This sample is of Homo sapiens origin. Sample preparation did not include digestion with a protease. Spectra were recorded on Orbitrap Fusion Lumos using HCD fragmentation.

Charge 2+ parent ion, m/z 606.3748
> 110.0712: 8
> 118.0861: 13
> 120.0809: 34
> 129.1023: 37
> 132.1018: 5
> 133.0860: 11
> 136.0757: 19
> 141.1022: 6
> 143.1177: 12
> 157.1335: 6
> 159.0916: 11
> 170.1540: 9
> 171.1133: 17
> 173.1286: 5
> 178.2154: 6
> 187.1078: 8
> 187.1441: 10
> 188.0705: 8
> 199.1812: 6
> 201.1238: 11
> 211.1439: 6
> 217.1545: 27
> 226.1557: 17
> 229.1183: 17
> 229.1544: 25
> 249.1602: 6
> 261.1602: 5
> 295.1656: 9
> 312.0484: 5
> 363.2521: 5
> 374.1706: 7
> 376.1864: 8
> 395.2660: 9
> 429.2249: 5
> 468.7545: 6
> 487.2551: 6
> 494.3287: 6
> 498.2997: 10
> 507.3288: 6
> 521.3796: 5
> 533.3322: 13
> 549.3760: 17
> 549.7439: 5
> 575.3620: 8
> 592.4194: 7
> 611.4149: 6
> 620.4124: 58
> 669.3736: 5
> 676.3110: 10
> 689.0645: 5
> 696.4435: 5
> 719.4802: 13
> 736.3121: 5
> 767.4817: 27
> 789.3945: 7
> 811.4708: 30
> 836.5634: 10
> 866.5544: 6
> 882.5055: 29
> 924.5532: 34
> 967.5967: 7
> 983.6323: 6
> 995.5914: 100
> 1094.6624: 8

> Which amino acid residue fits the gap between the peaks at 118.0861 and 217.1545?
The separation is 99.0684, consistent with valine (V) at residue mass 99.0684.

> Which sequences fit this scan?
IDFPKPLIAVV (prob. 99%)

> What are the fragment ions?
118.0861: y1 | 217.1545: y2 | 611.4149: y6 | 836.5634: y8 | 983.6323: y9 | 229.1183: b2 | 376.1864: b3 | 811.4708: b7 | 924.5532: b8 | 995.5914: b9 | 498.2997: b9^2+ | 1094.6624: b10 | 201.1238: a2 | 967.5967: a9 | 395.2660: internal-PLIA | 549.3760: internal-PKPLI | 620.4124: internal-PKPLIA | 120.0809: imm. F

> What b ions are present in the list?
b2, b3, b7, b8, b9 and b10.

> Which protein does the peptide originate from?
Enoyl-CoA delta isomerase 2 (ECI2, O75521), residues 232 to 242.

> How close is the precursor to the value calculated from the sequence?
The theoretical value, m/z 606.3735, yields a relative error of +2.1 ppm.